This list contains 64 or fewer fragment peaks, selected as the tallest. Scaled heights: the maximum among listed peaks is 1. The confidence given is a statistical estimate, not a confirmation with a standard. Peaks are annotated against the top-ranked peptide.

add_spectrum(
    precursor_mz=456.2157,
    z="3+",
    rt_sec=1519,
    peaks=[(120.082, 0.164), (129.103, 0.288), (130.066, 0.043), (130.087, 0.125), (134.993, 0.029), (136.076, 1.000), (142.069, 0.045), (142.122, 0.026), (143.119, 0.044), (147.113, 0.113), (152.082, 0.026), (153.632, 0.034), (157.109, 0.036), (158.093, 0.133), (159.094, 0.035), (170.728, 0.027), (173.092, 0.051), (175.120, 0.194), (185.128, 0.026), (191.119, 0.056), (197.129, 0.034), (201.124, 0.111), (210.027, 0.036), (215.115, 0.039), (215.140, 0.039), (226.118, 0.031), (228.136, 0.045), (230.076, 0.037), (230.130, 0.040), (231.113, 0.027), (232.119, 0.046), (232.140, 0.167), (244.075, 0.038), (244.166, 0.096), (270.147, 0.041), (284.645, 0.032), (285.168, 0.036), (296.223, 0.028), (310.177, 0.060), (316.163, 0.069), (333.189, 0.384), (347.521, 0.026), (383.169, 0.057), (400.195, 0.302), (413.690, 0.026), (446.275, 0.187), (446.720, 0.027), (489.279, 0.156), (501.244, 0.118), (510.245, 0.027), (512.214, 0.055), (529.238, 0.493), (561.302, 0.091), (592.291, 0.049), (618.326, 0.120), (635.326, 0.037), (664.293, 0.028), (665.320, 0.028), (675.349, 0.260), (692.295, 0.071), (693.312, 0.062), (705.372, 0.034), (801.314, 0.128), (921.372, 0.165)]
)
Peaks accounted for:
136.08: Imm-Y
157.11: y1-H2O
158.09: y1-NH3
175.12: y1
197.13: internal IT-H2O
215.12: y2-NH3
215.14: internal IT
230.08: internal GGD
232.14: y2
285.17: b2
316.16: y3-NH3
333.19: y3
383.17: b3-NH3
400.20: b3
446.28: y4
501.24: a4
512.21: b4-NH3
529.24: b4
561.30: y5
618.33: y6
675.35: y7
692.30: b5
921.37: b8
Rank 1: RQDEYGGDITGR, confident, 99%
Elemental formula: C55H87N19O22
Theoretical neutral mass: 1365.6273 Da
Mass error: -1.5 ppm
Share of listed intensity explained: 63%
Cleavages seen: 10 of 11
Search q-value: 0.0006

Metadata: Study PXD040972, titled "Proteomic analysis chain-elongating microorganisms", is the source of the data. Sample conditions: organism: Clostridium kluyveri-dominated enrichment culture; material: cell pellet; medium: mineral medium. Protease: trypsin. The instrument was Q Exactive, and the fragmentation method was HCD.